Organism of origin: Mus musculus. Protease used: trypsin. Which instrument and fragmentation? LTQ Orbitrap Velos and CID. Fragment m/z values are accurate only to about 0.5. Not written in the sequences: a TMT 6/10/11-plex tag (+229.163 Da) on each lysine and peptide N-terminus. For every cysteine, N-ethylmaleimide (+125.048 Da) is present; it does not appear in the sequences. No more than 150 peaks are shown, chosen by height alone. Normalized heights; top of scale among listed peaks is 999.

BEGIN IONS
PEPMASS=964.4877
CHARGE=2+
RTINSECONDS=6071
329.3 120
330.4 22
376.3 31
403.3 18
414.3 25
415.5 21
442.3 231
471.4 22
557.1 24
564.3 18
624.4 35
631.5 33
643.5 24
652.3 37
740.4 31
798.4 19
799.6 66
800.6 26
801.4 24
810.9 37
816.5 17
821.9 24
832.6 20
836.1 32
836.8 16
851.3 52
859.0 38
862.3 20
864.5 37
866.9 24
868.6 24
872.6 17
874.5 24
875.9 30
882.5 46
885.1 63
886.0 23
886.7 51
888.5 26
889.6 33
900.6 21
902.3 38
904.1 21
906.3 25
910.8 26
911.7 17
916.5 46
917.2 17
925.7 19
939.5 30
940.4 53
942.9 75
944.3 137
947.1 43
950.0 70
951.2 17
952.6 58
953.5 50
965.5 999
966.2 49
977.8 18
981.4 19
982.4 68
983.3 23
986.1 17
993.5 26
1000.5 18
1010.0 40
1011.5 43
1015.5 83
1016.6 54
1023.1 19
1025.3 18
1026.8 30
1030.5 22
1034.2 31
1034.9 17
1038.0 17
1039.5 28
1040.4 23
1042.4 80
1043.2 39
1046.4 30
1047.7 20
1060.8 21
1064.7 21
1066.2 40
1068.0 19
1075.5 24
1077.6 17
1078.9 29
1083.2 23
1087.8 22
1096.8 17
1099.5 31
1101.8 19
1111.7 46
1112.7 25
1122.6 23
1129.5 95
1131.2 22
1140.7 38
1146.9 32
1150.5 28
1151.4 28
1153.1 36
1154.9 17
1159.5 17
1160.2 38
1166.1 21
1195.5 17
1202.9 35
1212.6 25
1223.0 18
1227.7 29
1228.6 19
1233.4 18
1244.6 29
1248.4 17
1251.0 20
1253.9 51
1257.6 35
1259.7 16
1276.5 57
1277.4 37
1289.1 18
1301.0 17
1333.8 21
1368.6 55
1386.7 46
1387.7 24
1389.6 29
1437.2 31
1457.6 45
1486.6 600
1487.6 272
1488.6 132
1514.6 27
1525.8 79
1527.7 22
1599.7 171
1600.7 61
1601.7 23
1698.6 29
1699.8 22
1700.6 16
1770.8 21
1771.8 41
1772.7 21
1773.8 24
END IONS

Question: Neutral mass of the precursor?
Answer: The expression (m/z − 1.00728) × 2 evaluates to 1926.961 Da.

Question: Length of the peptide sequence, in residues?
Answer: Peptide length = 13 residues.

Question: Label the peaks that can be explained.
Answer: 403.3 [y2], 1042.4 [y7], 1129.5 [y8], 1276.5 [y9], 1389.6 [y10], 1486.6 [y11], 1599.7 [y12], 329.3 [b1], 442.3 [b2], 799.6 [b5], 886.7 [b6], 1111.7 [b8], 1525.8 [b11], 868.6 [b6-H2O], 414.3 [a2], 624.4 [a4], 800.6 [b5 iso1], 1112.7 [b8 iso1], 1277.4 [y9 iso1], 1487.6 [y11 iso1], 1600.7 [y12 iso1]

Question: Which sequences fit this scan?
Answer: VIPLFSPQCGECR
Confidence: 99%
Other contenders: none close